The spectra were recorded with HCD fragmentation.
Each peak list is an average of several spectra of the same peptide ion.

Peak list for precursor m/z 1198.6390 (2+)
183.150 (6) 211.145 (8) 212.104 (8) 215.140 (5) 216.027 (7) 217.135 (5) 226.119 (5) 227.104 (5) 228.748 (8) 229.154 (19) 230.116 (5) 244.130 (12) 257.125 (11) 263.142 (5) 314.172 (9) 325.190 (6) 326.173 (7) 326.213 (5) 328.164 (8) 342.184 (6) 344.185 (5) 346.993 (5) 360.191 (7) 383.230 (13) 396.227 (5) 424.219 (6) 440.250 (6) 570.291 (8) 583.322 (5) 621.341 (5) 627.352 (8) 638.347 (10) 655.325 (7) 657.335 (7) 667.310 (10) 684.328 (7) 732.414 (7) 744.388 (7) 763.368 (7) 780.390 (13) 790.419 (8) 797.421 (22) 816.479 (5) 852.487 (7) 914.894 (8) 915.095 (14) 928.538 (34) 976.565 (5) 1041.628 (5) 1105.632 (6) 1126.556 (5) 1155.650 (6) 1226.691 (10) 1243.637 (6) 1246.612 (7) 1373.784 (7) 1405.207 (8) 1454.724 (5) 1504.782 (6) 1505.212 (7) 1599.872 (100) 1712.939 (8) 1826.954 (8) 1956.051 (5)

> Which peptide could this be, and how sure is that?
ANAALENLPEFANLPVEELITK, secure

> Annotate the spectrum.
1599.872 y(14)+
928.538 y(8)+
797.421 b(8)+
780.390 b(8)-NH3+
257.125 b(3)+
1226.691 y(11)+
667.310 b(7)-NH3+
314.172 internal ALE
570.291 b(6)+
1712.939 y(15)+
1826.954 y(16)+
211.145 internal LP
328.164 b(4)+
326.173 internal PVE
732.414 y(6)+
1373.784 y(12)+
684.328 b(7)+
183.150 internal LP-CO
1155.650 y(10)+
424.219 b(5)-NH3+
325.190 internal NLP
227.104 internal PE
1956.051 y(17)+
215.140 internal IT
396.227 internal ANLP
1041.628 y(9)+

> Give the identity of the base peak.
The signal at m/z 1599.872 corresponds to y(14)+, namely the last 14 residues (PEFANLPVEELITK), charge 1+.